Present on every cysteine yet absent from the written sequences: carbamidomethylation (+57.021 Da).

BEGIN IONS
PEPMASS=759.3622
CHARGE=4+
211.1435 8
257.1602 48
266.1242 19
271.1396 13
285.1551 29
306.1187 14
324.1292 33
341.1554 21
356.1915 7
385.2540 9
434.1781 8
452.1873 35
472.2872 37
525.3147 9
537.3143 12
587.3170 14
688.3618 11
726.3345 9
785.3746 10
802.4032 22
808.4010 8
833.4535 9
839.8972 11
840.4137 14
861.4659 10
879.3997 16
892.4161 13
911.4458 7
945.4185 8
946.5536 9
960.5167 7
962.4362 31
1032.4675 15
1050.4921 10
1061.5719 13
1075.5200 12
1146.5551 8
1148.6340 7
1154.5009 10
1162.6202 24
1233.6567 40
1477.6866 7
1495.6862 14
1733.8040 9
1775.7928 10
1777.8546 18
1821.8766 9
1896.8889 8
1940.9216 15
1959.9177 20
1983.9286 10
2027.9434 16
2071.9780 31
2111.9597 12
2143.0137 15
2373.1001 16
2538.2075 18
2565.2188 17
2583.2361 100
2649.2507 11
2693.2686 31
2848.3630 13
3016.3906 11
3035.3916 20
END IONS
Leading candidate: no confident match

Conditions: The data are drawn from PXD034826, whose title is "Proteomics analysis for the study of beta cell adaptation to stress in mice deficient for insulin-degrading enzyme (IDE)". The specimen is from Mus musculus. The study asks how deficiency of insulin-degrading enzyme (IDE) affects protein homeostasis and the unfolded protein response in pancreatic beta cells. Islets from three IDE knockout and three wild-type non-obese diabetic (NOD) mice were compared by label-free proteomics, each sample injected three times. Experimental condition: strain: NOD; material: pancreatic islets. The protease used was trypsin. Instrument used: timsTOF. Fragment m/z values are singly charged equivalents where a charge could be assigned, and as recorded otherwise.